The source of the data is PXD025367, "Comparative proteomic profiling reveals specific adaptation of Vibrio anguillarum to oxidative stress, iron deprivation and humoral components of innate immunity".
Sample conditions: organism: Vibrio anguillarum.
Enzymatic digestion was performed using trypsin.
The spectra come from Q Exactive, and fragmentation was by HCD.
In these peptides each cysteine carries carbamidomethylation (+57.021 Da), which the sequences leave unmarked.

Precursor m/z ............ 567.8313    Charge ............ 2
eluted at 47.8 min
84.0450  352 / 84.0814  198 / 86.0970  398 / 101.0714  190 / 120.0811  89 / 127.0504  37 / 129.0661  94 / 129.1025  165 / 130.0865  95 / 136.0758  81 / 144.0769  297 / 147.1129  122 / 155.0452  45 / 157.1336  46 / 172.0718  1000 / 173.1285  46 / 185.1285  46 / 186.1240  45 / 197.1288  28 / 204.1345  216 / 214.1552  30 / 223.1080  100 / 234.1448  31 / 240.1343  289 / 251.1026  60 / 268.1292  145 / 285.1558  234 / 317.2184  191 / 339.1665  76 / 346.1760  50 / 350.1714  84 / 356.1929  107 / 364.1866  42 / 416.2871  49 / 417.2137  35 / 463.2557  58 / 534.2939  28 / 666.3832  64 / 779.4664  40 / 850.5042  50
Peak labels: y1 at 147.1129 | y2 at 204.1345 | y3 at 317.2184 | y4 at 416.2871 | y6 at 666.3832 | y7 at 779.4664 | y8 at 850.5042 | b1 at 172.0718 | b2 at 285.1558 | b3 at 356.1929 | y1-H2O at 129.1025 | y1-NH3 at 130.0865 | y2-H2O at 186.1240 | b2-NH3 at 268.1292 | b3-NH3 at 339.1665 | a1 at 144.0769 | internal-IA-CO at 157.1336 | internal-IA at 185.1285 | internal-SY-CO at 223.1080 | internal-SY at 251.1026 | internal-LSY-H2O at 346.1760 | internal-SYV at 350.1714 | internal-LSY at 364.1866 | internal-LSYV at 463.2557 | immonium Q-NH3 at 84.0450 | immonium K-NH3 at 84.0814 | immonium L/I at 86.0970 | immonium Q at 101.0714 | immonium Y at 136.0758
Candidates:
  [Carbamyl]-QIALSYVIGK: leaning
Measured neutral mass: 1133.648 Da